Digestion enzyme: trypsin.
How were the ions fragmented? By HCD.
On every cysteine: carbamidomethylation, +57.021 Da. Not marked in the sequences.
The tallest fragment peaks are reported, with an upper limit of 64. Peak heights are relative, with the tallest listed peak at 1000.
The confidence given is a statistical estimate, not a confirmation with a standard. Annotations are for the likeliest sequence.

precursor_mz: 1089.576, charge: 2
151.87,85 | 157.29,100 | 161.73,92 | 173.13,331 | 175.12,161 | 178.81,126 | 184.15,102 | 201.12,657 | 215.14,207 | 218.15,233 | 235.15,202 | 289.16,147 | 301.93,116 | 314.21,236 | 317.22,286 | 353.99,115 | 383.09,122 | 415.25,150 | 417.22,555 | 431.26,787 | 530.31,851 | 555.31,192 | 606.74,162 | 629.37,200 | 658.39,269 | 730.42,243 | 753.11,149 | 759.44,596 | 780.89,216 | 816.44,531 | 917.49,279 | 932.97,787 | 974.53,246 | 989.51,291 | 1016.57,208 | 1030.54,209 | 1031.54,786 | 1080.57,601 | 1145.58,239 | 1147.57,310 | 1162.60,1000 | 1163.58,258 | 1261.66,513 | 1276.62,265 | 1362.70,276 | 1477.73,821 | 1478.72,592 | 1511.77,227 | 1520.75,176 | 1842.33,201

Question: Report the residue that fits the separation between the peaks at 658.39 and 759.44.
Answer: It works out to 101.05, which fits threonine (T) (residue mass 101.05).

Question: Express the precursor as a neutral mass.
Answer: It comes to 2177.137 Da, via (m/z − 1.00728) × 2.

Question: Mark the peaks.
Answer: 218.15 = y2 +AK, 317.22 = y3 +V, 431.26 = y4 +N, 658.39 = y7 +GAV, 759.44 = y8 +T, 1162.60 = y12, 1261.66 = y13 +V, 1362.70 = y14 +T, 1477.73 = y15 +D, 932.97 = y19^2, 989.51 = y20^2 +L, 201.12 = b2 +TV, 314.21 = b3 +L, 415.25 = b4 +T, 816.44 = b8, 917.49 = b9 +T, 1016.57 = b10 +V, 1520.75 = b15, 1145.58 = y12-NH3, 1030.54 = y21-NH3^2, 555.31 = b6-H2O, 780.89 = b16-NH3^2, 173.13 = a2, 1080.57 = prec-H2O^2, 215.14 = int. LT

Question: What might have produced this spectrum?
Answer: {"TVLTGTKDTVCSGVTGAVNVAK": "secure"}

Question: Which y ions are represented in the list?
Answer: y2, y3, y4, y7, y8, y12, y13, y14, y15, y19 and y20.

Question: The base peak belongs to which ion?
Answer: You are looking at y12 at m/z 1162.60, which corresponds to the last 12 residues (CSGVTGAVNVAK), charge 1+.

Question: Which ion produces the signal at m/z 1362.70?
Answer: The ion y14 accounts for m/z 1362.70: the last 14 residues (TVCSGVTGAVNVAK), charge 1+.

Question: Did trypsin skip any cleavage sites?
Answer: 1 altogether: after K7.